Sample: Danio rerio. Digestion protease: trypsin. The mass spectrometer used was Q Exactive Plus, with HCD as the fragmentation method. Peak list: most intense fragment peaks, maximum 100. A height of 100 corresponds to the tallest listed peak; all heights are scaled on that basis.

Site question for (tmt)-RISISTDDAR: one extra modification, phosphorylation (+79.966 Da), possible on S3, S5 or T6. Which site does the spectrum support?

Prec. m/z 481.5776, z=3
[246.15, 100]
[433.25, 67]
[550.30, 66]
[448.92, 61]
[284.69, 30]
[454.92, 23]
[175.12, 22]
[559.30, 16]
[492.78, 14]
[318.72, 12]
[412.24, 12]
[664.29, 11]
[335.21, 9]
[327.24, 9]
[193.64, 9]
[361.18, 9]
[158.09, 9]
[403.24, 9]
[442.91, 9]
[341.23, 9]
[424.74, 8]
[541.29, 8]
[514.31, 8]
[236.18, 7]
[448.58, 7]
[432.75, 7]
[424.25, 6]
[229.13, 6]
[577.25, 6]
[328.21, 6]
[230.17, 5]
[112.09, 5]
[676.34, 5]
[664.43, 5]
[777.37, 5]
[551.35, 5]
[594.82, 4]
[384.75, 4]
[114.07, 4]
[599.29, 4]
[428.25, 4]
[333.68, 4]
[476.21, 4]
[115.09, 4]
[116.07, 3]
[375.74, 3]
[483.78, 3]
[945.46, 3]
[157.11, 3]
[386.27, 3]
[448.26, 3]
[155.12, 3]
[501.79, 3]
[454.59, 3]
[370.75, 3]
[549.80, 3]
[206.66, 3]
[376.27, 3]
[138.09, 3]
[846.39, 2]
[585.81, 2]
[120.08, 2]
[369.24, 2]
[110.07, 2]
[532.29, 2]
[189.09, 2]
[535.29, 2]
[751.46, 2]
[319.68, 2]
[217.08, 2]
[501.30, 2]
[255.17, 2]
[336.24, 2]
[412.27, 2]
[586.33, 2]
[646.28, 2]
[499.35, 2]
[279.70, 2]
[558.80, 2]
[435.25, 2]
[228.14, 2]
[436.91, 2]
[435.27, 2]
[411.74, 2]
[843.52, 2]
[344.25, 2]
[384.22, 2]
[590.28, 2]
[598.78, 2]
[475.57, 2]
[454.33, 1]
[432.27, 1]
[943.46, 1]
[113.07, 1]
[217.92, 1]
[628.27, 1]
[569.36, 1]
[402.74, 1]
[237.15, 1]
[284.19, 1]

Fits S3, not S5: b3 2+ at 333.68, y6 at 664.29 and y7 at 777.37. Take y5 at 577.25, y6 at 664.29 and y7 at 777.37: this evidence fits S3 and not T6. The modification is on S3: (tmt)-RIS(ph)ISTDDAR.

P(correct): 99%
Annotated peaks: y1 = 175.12, y2 = 246.15, y3 = 361.18, y4 = 476.21, y5 = 577.25, y6 = 664.29, y7 = 777.37, b1 = 386.27, b1 2+ = 193.64, b2 = 499.35, b3 2+ = 333.68, b8 2+ = 599.29, y1-H2O = 157.11, y1-NH3 = 158.09, y2-H2O = 228.14, y2-NH3 = 229.13, y6-H2O = 646.28, y8-H3PO4 = 846.39, b3-H3PO4 2+ = 284.69, b4-H3PO4 2+ = 341.23, b5-H3PO4 2+ = 384.75, b6-H3PO4 2+ = 435.27, b7-H3PO4 2+ = 492.78, b8-H3PO4 2+ = 550.30, b8-H2O 2+ = 590.28, b9-H3PO4 2+ = 585.81, p-H3PO4 3+ = 448.92, p-H2O 3+ = 475.57, ST internal = 189.09, TD internal = 217.08, R-NH3 immonium = 112.09, whole tag = 230.17